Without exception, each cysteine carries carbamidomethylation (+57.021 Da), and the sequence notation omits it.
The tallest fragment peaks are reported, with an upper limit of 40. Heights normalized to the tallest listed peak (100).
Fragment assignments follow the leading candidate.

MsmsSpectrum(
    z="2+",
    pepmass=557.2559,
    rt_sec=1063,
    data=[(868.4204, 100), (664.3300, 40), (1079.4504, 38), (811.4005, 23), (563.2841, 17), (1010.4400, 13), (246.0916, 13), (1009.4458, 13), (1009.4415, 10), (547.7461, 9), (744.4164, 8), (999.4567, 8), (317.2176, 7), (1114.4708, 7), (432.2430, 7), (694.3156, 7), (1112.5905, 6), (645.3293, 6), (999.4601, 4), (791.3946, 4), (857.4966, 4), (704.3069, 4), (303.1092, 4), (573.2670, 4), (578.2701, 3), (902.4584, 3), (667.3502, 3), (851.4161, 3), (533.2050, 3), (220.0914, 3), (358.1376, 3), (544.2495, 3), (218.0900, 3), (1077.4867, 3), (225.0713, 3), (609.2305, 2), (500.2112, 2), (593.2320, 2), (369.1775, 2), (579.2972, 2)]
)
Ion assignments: 246.0916 [b2], 303.1092 [b3], 317.2176 [y3], 432.2430 [y4], 563.2841 [y5], 664.3300 [y6], 811.4005 [y7], 868.4204 [y8], 999.4601 [y9]
Best candidate: NMGFTMDGLK
How sure: very high, 99%
Modifications: none | Molecular formula: C47H76N12O15S2 | Calculated mass: 1112.4995 Da | Precursor mass error: -2.0 ppm | Explained intensity: 54% | Backbone bonds with an ion: 7 of 9 | Species: Akkermansia muciniphila

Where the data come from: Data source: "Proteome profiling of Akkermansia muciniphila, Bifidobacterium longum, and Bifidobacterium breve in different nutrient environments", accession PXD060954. The origin of the sample is Akkermansia muciniphila ATCC BAA-835. Sample details: strain: ATCC BAA-835; treatment: monoculture; medium: BHI base medium; material: cell pellet; time: 24 h. Enzyme: trypsin. These spectra were measured on timsTOF Pro.